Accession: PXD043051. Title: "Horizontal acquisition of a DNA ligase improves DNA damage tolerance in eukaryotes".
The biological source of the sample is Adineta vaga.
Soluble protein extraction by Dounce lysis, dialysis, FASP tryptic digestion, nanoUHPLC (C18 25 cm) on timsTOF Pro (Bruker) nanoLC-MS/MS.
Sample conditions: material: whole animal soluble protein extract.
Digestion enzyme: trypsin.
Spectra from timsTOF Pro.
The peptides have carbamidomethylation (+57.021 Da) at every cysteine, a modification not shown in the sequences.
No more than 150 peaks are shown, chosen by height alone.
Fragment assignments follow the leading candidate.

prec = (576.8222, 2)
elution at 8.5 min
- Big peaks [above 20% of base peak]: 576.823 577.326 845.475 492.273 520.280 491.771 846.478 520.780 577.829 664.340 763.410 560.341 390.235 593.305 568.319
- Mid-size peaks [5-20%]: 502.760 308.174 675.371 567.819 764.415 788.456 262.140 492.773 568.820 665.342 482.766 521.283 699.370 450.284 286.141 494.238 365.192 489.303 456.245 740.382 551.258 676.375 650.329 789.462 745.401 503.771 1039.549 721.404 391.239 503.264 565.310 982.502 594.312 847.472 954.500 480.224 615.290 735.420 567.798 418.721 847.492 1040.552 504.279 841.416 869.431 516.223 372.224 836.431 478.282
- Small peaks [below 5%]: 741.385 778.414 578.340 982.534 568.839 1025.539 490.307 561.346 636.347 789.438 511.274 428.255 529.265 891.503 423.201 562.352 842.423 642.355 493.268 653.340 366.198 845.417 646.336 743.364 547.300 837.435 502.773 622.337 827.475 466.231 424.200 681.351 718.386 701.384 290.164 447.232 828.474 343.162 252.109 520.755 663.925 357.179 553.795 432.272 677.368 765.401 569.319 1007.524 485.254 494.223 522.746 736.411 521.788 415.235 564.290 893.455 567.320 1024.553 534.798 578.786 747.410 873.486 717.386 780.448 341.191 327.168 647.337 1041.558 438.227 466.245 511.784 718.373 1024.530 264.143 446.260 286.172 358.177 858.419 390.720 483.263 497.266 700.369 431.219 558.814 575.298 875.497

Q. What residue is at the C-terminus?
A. Lysine, symbol K.

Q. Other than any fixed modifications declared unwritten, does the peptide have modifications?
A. Nope.

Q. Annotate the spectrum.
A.
* 262.140 = y2
* 390.235 = y3
* 489.303 = y4
* 560.341 = y5
* 675.371 = y6
* 788.456 = y7
* 845.475 = y8
* 982.534 = y9
* 491.771 = y9 2+
* 1039.549 = y10
* 520.280 = y10 2+
* 308.174 = b3
* 365.192 = b4
* 478.282 = b5
* 593.305 = b6
* 664.340 = b7
* 763.410 = b8
* 891.503 = b9
* 446.260 = b9 2+
* 503.771 = b10 2+
* 372.224 = y3-H2O
* 827.475 = y8-H2O
* 482.766 = y9-H2O 2+
* 511.274 = y10-H2O 2+
* 290.164 = b3-H2O
* 646.336 = b7-H2O
* 745.401 = b8-H2O
* 873.486 = b9-H2O
* 450.284 = a5
* 565.310 = a6
* 636.347 = a7
* 735.420 = a8
* 567.819 = p-H2O 2+
* 576.823 = p 2+
* 252.109 = internal GHG
* 286.141 = internal GID
* 357.179 = internal GIDA
* 423.201 = internal HGID
* 366.198 = b4 isotope
* 391.239 = y3 isotope
* 483.263 = y9-H2O 2+ isotope
* 490.307 = y4 isotope
* 492.273 = y9 2+ isotope
* 492.773 = y9 2+ 2nd isotope
* 520.780 = y10 2+ isotope
* 521.283 = y10 2+ 2nd isotope
* 521.788 = y10 2+ 3rd isotope
* 561.346 = y5 isotope
* 568.319 = p-H2O 2+ isotope
* 568.820 = p-H2O 2+ 2nd isotope
* 569.319 = p-H2O 2+ 3rd isotope
* 577.326 = p 2+ isotope
* 577.829 = p 2+ 2nd isotope
* 594.312 = b6 isotope
* 647.337 = b7-H2O isotope
* 665.342 = b7 isotope
* 676.375 = y6 isotope
* 764.415 = b8 isotope
* 789.462 = y7 isotope
* 828.474 = y8-H2O isotope
* 846.478 = y8 isotope
* 1040.552 = y10 isotope
* 1041.558 = y10 2nd isotope

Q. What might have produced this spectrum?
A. IGHGIDAVKDK (99%)

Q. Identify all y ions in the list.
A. y2, y3, y4, y5, y6, y7, y8, y9 and y10.